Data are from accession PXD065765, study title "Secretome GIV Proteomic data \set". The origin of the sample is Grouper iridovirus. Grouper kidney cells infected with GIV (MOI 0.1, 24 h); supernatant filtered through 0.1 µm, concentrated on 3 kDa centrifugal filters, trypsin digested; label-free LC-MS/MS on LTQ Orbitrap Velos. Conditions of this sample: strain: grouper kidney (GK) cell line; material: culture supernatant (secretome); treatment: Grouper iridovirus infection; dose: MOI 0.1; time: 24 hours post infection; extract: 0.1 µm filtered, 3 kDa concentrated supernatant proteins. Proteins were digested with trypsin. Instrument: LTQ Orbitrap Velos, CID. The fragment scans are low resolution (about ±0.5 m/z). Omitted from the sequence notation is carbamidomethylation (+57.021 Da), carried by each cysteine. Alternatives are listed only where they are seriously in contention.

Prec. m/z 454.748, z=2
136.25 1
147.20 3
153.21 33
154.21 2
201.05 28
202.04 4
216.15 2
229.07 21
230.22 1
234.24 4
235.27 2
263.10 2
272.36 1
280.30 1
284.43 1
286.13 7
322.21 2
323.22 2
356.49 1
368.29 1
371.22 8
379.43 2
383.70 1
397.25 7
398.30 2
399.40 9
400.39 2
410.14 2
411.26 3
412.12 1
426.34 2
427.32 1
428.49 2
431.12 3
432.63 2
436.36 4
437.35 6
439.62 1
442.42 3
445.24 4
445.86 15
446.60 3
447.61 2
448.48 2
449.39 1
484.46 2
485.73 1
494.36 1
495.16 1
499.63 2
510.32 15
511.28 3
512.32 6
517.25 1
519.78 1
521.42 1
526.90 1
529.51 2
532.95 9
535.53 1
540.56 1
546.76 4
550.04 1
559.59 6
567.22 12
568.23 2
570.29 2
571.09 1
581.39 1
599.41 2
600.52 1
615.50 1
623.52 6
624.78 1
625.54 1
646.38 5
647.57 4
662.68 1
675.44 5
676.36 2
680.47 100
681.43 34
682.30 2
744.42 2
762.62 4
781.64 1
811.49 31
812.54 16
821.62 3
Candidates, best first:
- PMGLLYSK (confidence 0.99)
Modified residues: none
Formula: C42H69N9O11S
Theoretical neutral mass: 907.4837 Da
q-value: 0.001
Source protein: Serotransferrin (TF, Q29443)
Residues: 486-493
Cleavage: one end was not made by the enzyme
Order not fixed by the main ion series: none
Annotated peaks: 147.20 (y1); 234.24 (y2); 397.25 (y3); 510.32 (y4); 623.52 (y5); 680.47 (y6); 811.49 (y7); 229.07 (b2); 286.13 (b3); 399.40 (b4); 512.32 (b5); 675.44 (b6); 201.05 (a2); 371.22 (a4); 445.86 (precursor-H2O(2+)); 398.30 (y3 iso1); 400.39 (b4 iso1); 511.28 (y4 iso1); 676.36 (b6 iso1); 681.43 (y6 iso1); 812.54 (y7 iso1)